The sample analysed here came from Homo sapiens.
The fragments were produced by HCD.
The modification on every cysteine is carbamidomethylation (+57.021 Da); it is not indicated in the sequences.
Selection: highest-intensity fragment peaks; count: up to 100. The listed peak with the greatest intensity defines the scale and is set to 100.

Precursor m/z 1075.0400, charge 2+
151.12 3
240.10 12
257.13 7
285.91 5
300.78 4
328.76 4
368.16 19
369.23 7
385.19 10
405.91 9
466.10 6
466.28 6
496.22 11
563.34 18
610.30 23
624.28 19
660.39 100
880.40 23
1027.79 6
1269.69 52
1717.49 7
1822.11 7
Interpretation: (pyro)-QQQQQQQPQQQQPPPPPR (near certain, 99%)
Elemental formula: C91H141N31O30; Precursor mass error: +9.0 ppm; Matched intensity: 86%; Backbone bonds with an ion: 9 of 17; Protein match: H2.0-like homeobox protein (HLX, Q14774); Location: 126-143; Species: Homo sapiens; Observed mass: 2148.065 Da
Annotation:
y3	369.23
y4	466.28
y5	563.34
y6	660.39
y11	1269.69
b2	240.10
b3	368.16
b4	496.22
b5	624.28
b7	880.40
int(QQ)	257.13
int(QQQ)	385.19
int(PQQQQ)	610.30